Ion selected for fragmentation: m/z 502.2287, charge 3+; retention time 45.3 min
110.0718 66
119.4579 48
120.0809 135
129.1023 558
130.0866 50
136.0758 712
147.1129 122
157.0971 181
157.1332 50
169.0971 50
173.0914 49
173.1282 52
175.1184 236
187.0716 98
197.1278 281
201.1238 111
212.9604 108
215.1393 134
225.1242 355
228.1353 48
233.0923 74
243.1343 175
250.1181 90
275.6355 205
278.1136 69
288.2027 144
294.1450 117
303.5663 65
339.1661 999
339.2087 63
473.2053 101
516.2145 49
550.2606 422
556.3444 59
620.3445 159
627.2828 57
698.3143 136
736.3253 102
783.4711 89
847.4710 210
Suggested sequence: M[+15.9949]PDLPGAAGEPYDR
How sure: highly likely
Next best: n/a
Mods: oxidation on M1
Elemental formula: C64H97N17O23S
Share of listed intensity explained: 29%
Bonds covered: 6 of 13
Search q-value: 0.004
Order not shown by the fragments: M1-L4, P5-G6, G9-E10, P11-D13
Fragment ions: {"imm Y": 136.0758, "y(1)": 175.1184, "y(4) 2+": 275.6355, "b(4)": 473.2053, "y(4)": 550.2606, "b(6)": 627.2828, "b(7)": 698.3143, "y(6)": 736.3253}

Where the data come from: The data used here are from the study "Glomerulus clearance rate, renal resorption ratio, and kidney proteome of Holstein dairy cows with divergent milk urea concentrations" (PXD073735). The sample under study is from Bos taurus. The sample: strain: German Holstein; material: kidney cortex and medulla; medium: total mixed ration, 15% crude protein. The protease used was trypsin. Recorded on Q Exactive HF.